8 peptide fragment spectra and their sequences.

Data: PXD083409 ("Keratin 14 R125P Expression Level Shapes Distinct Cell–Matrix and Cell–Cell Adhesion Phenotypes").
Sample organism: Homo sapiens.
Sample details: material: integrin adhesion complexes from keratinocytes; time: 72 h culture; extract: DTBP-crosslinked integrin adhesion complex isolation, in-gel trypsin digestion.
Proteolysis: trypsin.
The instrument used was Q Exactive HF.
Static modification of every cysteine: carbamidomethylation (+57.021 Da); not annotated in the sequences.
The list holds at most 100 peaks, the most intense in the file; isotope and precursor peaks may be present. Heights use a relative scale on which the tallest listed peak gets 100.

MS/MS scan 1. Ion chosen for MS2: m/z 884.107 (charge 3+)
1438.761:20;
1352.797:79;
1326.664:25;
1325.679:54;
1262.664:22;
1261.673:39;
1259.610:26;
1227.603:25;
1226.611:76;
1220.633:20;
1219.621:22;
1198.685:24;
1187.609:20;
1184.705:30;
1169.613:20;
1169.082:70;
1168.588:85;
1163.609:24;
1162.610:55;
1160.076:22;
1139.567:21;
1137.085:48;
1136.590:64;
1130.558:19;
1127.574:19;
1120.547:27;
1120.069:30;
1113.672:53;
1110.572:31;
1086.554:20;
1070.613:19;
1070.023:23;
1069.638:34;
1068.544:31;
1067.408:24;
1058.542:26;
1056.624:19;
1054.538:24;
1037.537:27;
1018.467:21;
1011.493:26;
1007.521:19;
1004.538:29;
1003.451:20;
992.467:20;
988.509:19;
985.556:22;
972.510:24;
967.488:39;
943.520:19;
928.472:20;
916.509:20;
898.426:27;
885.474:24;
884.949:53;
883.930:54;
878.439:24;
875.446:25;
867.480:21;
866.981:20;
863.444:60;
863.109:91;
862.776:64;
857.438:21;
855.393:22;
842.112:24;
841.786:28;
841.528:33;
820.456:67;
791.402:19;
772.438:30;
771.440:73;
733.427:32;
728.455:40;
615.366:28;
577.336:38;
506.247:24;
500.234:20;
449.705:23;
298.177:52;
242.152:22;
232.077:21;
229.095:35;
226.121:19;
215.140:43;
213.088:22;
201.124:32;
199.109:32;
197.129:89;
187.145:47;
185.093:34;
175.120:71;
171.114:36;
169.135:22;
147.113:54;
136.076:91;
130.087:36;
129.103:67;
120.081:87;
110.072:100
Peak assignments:
m/z 147.113: y1
m/z 855.393: y7
m/z 992.467: y8
m/z 1018.467: y17^2+
m/z 615.366: b5
m/z 728.455: b6
m/z 841.528: b7
m/z 1069.638: b9
m/z 1198.685: b10
m/z 129.103: y1-18
m/z 130.087: y1-17
m/z 791.402: y7-64
m/z 120.081: b2-17^2+
m/z 862.776: parent-64^3+
m/z 878.439: parent-17^3+
m/z 110.072: immonium H
m/z 136.076: immonium Y
m/z 863.109: parent-64^3+ iso1
m/z 863.444: parent-64^3+ iso2
First choice: RVPVYILLDEM[Oxidation]NAQHFLDM[Oxidation]ADK (0.90)

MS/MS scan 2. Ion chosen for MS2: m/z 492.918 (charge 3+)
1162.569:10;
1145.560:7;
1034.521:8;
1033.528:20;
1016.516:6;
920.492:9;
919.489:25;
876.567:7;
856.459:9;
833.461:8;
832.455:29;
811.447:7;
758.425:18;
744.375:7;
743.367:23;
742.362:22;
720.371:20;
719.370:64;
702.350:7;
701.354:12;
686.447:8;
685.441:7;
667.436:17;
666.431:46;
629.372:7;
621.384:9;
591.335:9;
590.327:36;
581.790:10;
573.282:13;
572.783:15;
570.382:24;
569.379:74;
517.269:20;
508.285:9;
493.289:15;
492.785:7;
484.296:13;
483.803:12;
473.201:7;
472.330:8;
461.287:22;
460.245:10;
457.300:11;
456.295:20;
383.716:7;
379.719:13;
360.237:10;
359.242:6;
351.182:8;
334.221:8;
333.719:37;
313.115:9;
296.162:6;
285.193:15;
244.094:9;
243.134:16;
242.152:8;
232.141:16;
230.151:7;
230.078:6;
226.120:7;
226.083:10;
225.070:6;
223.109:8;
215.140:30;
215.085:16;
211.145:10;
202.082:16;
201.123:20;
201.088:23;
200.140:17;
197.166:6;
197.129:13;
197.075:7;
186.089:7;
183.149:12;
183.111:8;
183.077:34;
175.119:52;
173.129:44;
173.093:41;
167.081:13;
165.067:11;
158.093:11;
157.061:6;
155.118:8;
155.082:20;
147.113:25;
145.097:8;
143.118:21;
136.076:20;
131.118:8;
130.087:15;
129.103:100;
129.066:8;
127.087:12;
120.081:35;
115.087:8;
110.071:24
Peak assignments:
m/z 175.119: y1
m/z 232.141: y2
m/z 1033.528: y10
m/z 517.269: y10^2+
m/z 1162.569: y11
m/z 581.790: y11^2+
m/z 572.783: b12^2+
m/z 158.093: y1-17
m/z 223.109: y4-17^2+
m/z 1016.516: y10-17
m/z 1145.560: y11-17
m/z 701.354: y14-18^2+
m/z 143.118: a2
m/z 230.151: a3
m/z 573.282: b12^2+ iso1
First choice: GLSGELGTRSGETGR (0.85)

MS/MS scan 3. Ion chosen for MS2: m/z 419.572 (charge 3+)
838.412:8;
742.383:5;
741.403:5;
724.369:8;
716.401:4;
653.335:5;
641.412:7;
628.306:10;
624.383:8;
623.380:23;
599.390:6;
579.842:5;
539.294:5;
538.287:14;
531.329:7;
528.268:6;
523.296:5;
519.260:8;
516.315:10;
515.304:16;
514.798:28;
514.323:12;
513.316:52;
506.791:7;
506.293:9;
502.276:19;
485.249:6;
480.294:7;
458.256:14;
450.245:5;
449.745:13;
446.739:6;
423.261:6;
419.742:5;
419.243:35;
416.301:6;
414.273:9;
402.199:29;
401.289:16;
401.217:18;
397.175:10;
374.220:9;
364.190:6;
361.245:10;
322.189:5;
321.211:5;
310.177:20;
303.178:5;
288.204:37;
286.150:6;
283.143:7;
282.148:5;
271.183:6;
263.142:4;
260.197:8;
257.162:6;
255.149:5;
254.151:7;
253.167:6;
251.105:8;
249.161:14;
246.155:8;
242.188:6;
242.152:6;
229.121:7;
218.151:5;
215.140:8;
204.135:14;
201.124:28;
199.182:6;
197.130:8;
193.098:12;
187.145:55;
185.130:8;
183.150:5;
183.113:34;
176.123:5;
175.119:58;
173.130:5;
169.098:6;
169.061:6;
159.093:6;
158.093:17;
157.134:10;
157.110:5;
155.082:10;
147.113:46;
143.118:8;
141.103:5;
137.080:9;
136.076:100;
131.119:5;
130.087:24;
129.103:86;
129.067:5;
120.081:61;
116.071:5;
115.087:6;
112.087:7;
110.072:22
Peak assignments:
m/z 175.119: y1
m/z 288.204: y2
m/z 401.289: y3
m/z 516.315: y4
m/z 458.256: y7^2+
m/z 514.798: y8^2+
m/z 229.121: b2
m/z 485.249: b8^2+
m/z 157.110: y1-18
m/z 158.093: y1-17
m/z 742.383: y6-17
m/z 449.745: y7-17^2+
m/z 480.294: b4-18
m/z 724.369: b6-17
m/z 838.412: b7-18
m/z 201.124: a2
m/z 112.087: immonium R-17
m/z 176.123: y1 iso1
m/z 450.245: y7-17^2+ iso1
m/z 515.304: y8^2+ iso1
First choice: EVLRENDLLR (0.99)

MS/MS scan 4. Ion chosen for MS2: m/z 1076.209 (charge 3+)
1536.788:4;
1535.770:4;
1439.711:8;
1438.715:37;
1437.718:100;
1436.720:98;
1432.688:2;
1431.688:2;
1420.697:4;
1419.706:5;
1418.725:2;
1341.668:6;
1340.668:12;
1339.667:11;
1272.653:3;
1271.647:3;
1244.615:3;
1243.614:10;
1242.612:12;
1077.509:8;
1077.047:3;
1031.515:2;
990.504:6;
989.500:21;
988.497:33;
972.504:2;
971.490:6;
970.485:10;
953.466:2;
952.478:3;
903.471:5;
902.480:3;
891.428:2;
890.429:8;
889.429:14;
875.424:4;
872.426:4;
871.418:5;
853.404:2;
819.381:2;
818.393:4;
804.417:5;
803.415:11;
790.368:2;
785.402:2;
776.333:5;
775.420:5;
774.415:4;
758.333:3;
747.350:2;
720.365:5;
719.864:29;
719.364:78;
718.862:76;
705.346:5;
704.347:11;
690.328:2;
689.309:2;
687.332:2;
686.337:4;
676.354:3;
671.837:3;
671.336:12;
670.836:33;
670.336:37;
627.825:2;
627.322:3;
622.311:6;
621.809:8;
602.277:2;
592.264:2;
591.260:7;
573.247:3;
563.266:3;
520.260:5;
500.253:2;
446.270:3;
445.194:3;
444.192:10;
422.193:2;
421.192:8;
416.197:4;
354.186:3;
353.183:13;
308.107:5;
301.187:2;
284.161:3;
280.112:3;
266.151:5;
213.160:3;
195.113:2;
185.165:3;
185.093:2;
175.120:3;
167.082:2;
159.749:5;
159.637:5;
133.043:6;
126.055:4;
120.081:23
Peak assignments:
m/z 175.120: y1
m/z 446.270: y4
m/z 774.415: y7
m/z 1031.515: y9
m/z 1242.612: y11
m/z 621.809: y11^2+
m/z 1339.667: y12
m/z 670.336: y12^2+
m/z 1436.720: y13
m/z 718.862: y13^2+
m/z 1535.770: y14
m/z 213.160: b2
m/z 747.350: b8
m/z 818.393: b9
m/z 889.429: b10
m/z 988.497: b11
m/z 1271.647: b14
m/z 1431.688: b15
m/z 1418.725: y13-18
m/z 1419.706: y13-17
m/z 871.418: b10-18
m/z 970.485: b11-18
m/z 185.165: a2
m/z 719.364: a8
m/z 167.082: PS-18 internal
m/z 185.093: PS internal
m/z 195.113: PP internal
m/z 266.151: VPS-18 internal
m/z 280.112: CF-28 internal
m/z 284.161: VPS internal
m/z 308.107: CF internal
m/z 421.192: CFL internal
m/z 444.192: PSVC internal
m/z 520.260: VCFL internal
m/z 591.260: PSVCF internal
m/z 704.347: PSVCFL internal
m/z 120.081: immonium F
m/z 133.043: immonium C(cam)
m/z 422.193: CFL internal iso1
m/z 445.194: PSVC internal iso1
m/z 592.264: PSVCF internal iso1
m/z 622.311: y11^2+ iso1
m/z 670.836: y12^2+ iso1
m/z 671.336: y12^2+ iso2
m/z 671.837: y12^2+ iso3
m/z 705.346: PSVCFL internal iso1
m/z 720.365: a8 iso1
m/z 872.426: b10-18 iso1
m/z 890.429: b10 iso1
m/z 891.428: b10 iso2
m/z 971.490: b11-18 iso1
m/z 989.500: b11 iso1
m/z 990.504: b11 iso2
m/z 1243.614: y11 iso1
m/z 1244.615: y11 iso2
m/z 1272.653: b14 iso1
m/z 1340.668: y12 iso1
m/z 1341.668: y12 iso2
m/z 1432.688: b15 iso1
m/z 1437.718: y13 iso1
m/z 1438.715: y13 iso2
m/z 1439.711: y13 iso3
First choice: VLSSSGSEAAVPSVCFLVPPPNQEAQEAVTR (0.99)

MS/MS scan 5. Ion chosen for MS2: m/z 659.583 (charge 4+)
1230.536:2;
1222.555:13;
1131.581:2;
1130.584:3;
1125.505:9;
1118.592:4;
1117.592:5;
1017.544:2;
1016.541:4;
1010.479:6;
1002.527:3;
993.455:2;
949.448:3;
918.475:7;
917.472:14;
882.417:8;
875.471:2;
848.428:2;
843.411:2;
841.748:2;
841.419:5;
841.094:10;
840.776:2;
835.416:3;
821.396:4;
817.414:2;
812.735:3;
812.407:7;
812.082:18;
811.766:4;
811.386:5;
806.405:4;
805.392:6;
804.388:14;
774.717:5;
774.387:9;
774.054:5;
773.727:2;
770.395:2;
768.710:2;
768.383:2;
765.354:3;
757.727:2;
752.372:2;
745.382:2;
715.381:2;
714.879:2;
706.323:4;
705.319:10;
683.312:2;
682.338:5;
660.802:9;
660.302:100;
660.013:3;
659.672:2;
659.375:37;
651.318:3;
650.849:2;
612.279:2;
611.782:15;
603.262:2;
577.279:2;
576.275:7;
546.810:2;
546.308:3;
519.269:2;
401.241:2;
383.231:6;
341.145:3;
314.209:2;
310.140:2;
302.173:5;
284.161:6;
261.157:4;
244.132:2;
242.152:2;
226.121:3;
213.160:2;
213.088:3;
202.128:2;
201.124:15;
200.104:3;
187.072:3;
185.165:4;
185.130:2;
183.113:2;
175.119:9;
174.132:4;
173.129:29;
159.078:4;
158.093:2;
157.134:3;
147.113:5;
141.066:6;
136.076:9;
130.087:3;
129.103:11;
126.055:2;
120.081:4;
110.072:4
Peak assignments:
m/z 147.113: y1
m/z 261.157: y2
m/z 1002.527: y8
m/z 1130.584: y9
m/z 714.879: y12^2+
m/z 187.072: b2
m/z 129.103: y1-18
m/z 130.087: y1-17
m/z 244.132: y2-17
m/z 770.395: y13-17^2+
m/z 774.387: b7-18
m/z 159.078: a2
m/z 110.072: immonium H
m/z 715.381: y12^2+ iso1
m/z 1131.581: y9 iso1
First choice: ADLQNHLDTAQNALQDKQQELNK (0.90)

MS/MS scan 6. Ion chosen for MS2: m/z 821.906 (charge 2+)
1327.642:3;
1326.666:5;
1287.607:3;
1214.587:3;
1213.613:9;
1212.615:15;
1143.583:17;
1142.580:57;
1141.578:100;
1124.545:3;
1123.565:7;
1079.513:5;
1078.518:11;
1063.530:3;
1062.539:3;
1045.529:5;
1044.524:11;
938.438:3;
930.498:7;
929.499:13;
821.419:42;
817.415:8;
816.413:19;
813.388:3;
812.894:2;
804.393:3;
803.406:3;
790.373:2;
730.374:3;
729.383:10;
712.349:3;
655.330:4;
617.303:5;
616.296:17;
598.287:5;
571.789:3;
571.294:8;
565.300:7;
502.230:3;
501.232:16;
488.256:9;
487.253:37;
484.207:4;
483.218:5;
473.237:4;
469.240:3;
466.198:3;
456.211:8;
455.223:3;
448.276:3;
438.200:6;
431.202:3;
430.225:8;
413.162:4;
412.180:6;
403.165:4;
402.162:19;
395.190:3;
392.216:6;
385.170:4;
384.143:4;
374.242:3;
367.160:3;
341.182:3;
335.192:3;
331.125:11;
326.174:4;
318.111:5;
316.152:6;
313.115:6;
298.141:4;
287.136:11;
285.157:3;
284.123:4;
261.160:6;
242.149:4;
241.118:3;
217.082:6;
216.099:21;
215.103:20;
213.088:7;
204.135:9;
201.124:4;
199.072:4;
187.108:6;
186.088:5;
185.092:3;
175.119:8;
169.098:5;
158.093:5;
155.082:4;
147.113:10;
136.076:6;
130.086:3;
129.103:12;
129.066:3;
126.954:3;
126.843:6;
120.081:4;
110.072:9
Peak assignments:
m/z 147.113: y1
m/z 204.135: y2
m/z 487.253: y5
m/z 616.296: y6
m/z 729.383: y7
m/z 816.413: y8
m/z 929.499: y9
m/z 1044.524: y10
m/z 1141.578: y11
m/z 571.294: y11^2+
m/z 1212.615: y12
m/z 1326.666: y13
m/z 215.103: b2
m/z 316.152: b3
m/z 501.232: b5
m/z 598.287: b6
m/z 129.103: y1-18
m/z 130.086: y1-17
m/z 469.240: y5-18
m/z 712.349: y7-17
m/z 1123.565: y11-18
m/z 1124.545: y11-17
m/z 298.141: b3-18
m/z 412.180: b4-18
m/z 483.218: b5-18
m/z 484.207: b5-17
m/z 187.108: a2
m/z 473.237: a5
m/z 812.894: parent-17^2+
m/z 155.082: GP internal
m/z 158.093: NA-28 internal
m/z 169.098: AP internal
m/z 185.092: PD-28 internal
m/z 186.088: NA internal
m/z 199.072: DT-18 internal
m/z 201.124: LS internal
m/z 213.088: PD internal
m/z 216.099: TN internal
m/z 217.082: DT internal
m/z 284.123: APD internal
m/z 287.136: TNA internal
m/z 313.115: DTN-18 internal
m/z 326.174: PDL internal
m/z 331.125: DTN internal
m/z 402.162: DTNA internal
m/z 655.330: PDLSLE internal
m/z 403.165: DTNA internal iso1
m/z 488.256: y5 iso1
m/z 617.303: y6 iso1
m/z 817.415: y8 iso1
m/z 930.498: y9 iso1
m/z 1045.529: y10 iso1
m/z 1142.580: y11 iso1
m/z 1143.583: y11 iso2
m/z 1213.613: y12 iso1
First choice: VDTNAPDLSLEGPEGK picked at isotope +1 (0.90)

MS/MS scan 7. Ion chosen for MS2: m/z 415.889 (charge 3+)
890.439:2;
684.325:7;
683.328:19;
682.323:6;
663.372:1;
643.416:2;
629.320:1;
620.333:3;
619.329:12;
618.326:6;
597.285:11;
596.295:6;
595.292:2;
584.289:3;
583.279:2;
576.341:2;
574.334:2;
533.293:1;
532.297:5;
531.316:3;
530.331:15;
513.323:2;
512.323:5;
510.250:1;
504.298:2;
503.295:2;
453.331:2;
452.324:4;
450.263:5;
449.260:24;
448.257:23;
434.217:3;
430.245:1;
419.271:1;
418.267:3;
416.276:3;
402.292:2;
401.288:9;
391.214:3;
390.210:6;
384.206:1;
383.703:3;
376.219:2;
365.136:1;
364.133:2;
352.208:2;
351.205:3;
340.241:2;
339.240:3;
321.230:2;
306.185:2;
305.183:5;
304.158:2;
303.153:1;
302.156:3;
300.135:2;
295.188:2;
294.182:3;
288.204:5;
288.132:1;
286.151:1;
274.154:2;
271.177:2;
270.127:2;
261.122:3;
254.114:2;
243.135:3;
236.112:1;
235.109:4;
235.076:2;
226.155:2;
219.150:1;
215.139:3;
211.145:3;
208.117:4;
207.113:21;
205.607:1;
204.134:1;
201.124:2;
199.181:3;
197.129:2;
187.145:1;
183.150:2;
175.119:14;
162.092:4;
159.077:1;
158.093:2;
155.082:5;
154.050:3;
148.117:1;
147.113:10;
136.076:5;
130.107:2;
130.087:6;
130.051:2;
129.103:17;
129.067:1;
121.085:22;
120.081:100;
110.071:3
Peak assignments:
m/z 175.119: y1
m/z 288.204: y2
m/z 890.439: y7
m/z 243.135: b2
m/z 158.093: y1-17
m/z 271.177: y2-17
m/z 215.139: a2
First choice: ELLEVMDQLR (0.90)

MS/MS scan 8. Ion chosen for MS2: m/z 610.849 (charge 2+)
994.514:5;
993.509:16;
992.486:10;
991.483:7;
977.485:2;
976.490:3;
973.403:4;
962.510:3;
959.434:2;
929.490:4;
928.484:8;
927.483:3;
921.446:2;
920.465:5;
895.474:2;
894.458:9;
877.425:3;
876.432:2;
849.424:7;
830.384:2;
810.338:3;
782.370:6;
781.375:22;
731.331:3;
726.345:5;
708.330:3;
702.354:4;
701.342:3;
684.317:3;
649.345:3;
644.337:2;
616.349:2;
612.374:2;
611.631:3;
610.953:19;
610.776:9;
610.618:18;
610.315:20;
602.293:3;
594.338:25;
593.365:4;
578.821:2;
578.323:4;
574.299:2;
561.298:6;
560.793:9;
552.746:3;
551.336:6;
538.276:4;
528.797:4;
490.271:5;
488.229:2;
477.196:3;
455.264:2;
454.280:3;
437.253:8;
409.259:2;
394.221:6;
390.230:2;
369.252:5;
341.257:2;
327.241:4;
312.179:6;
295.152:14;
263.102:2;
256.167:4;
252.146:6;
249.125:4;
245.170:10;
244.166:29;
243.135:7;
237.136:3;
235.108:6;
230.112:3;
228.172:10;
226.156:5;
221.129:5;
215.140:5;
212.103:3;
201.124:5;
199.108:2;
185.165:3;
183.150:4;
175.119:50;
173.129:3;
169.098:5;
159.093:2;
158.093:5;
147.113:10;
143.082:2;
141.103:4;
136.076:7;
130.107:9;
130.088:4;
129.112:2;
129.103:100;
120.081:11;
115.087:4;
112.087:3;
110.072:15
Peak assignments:
m/z 147.113: y1
m/z 684.317: y6
m/z 781.375: y7
m/z 894.458: y8
m/z 228.172: b2
m/z 327.241: b3
m/z 129.103: y1-18
m/z 130.088: y1-17
m/z 877.425: y8-17
m/z 976.490: y9-17
m/z 528.797: b10-18^2+
m/z 136.076: immonium Y
m/z 130.107: y1-18 iso1
First choice: VKVLPTYDASK (0.99)